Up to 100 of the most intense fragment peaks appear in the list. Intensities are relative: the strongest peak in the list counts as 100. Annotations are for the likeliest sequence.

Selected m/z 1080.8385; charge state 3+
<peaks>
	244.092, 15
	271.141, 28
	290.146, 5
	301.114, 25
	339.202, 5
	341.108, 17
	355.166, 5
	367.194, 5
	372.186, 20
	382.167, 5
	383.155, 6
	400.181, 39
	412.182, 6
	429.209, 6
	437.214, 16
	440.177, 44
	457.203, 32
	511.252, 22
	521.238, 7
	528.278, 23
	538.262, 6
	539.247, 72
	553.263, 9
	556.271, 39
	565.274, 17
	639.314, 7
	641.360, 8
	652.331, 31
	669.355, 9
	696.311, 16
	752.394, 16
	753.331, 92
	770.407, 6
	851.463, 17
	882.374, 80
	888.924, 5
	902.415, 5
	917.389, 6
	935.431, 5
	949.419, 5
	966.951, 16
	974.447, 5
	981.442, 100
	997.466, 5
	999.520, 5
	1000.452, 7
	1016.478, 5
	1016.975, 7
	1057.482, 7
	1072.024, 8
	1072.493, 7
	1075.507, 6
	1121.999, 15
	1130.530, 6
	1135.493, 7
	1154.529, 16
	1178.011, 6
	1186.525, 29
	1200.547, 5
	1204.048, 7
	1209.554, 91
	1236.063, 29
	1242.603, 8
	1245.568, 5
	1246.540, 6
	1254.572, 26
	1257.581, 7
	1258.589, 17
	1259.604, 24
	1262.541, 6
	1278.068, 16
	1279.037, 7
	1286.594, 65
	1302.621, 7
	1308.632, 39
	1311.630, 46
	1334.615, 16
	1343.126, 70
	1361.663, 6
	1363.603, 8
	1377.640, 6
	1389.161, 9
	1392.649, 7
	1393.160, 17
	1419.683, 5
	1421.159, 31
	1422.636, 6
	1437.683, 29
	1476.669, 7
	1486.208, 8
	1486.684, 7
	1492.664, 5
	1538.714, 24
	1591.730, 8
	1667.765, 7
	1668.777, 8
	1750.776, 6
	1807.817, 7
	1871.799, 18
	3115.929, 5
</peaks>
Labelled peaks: 290.146 y2 +DR, 437.214 y3 +F, 565.274 y4 +Q, 696.311 y5 +M, 753.331 y6 +G, 882.374 y7 +E, 981.442 y8 +V, 1209.554 y10 +EV, 1308.632 y11 +V, 1437.683 y12 +E, 1538.714 y13 +T, 1667.765 y14 +E, 1871.799 y16 +GM[Oxidation], 1000.452 y17++ +K, 1057.482 y18++ +N, 1121.999 y19++ +E, 1186.525 y20++ +E, 1236.063 y21++ +V, 1286.594 y22++ +T, 1343.126 y23++ +I, 1392.649 y24++ +V, 1421.159 y25++ +G, 271.141 b3 +VGN, 400.181 b4 +E, 457.203 b5 +G, 556.271 b6 +V, 669.355 b7 +I, 770.407 b8 +T, 902.415 b17++, 966.951 b18++ +E, 1016.478 b19++ +V, 1130.530 b21++ +EV, 1419.683 y12-H2O, 1807.817 y16-CH4SO, 1154.529 y20-CH4SO++, 1178.011 y20-NH3++, 1204.048 y21-CH4SO++, 1254.572 y22-CH4SO++, 1278.068 y22-NH3++, 1334.615 y23-NH3++, 1389.161 y25-CH4SO++, 1476.669 y26-H2O++, 382.167 b4-H2O, 383.155 b4-NH3, 440.177 b5-NH3, 538.262 b6-H2O, 539.247 b6-NH3, 652.331 b7-NH3, 752.394 b8-H2O, 851.463 b9-H2O, 1072.493 b20-NH3++, 372.186 a4, 429.209 a5, 528.278 a6, 641.360 a7, 244.092 int. NE, 301.114 int. GNE, 1016.975 b19++ 13C, 1393.160 y24++ 13C, 1668.777 y14 13C
Candidates:
#1 VGNEGVITVEENKGM[Oxidation]ETEVEVVEGMQFDR [confident, 99%]
Modified residues: oxidation on M15 | Elemental formula: C135H218N36O52S2 | Monoisotopic mass: 3239.4962 Da | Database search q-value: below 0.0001 | Organism: Paracoccus denitrificans | Measured neutral mass: 3239.494 Da

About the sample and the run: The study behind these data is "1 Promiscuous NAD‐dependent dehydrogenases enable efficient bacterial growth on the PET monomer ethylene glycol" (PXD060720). Sample species: Paracoccus denitrificans SD1. Conditions of this sample: material: cells. The peptides come from proteins digested with trypsin. Mass spectrometer Orbitrap Exploris 480, fragmentation HCD.